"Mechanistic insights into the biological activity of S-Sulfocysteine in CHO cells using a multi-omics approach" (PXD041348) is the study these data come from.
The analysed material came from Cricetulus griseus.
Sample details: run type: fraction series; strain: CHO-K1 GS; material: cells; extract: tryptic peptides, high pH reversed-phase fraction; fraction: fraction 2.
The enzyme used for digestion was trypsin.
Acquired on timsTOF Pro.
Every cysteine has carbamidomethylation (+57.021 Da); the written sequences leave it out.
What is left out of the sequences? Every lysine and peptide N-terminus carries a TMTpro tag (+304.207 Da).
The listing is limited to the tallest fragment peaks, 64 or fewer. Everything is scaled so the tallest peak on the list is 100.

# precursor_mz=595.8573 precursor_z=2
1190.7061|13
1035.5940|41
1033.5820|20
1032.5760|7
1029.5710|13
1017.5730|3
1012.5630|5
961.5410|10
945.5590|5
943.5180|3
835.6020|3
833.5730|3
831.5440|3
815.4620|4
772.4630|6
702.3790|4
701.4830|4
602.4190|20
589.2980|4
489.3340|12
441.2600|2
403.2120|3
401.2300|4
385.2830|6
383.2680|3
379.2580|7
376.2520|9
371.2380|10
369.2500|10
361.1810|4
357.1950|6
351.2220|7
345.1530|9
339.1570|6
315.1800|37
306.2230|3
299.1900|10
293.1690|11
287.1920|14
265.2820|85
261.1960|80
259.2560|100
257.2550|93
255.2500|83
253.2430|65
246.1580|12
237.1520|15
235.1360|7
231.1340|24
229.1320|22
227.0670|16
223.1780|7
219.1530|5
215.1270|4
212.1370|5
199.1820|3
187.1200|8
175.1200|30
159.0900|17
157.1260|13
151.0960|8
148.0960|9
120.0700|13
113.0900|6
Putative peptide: ALLVEDAR
Est. probability: 0.90
Not ruled out: nothing close
Mods: only the fixed ones
Elemental formula: C46[13C]7H92N12[15N]2O16
Monoisotopic mass: 1189.6991 Da
Precursor error: +0.8 ppm
Intensity explained: 13%
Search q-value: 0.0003
Protein: FAST kinase domain-containing protein 4 (Tbrg4, G3HMC7)
Taxon: Cricetulus griseus
Precursor neutral mass: 1189.700 Da
Order not fixed by the main ion series: none
What each peak is: {"y1": 175.1200, "y2-NH3": 229.1320, "y2": 246.1580, "y3": 361.1810, "b1": 376.2520, "b2": 489.3340, "y5": 589.2980, "b3": 602.4190, "b4": 701.4830, "y6": 702.3790, "y7": 815.4620, "b6": 945.5590, "parent": 1190.7061}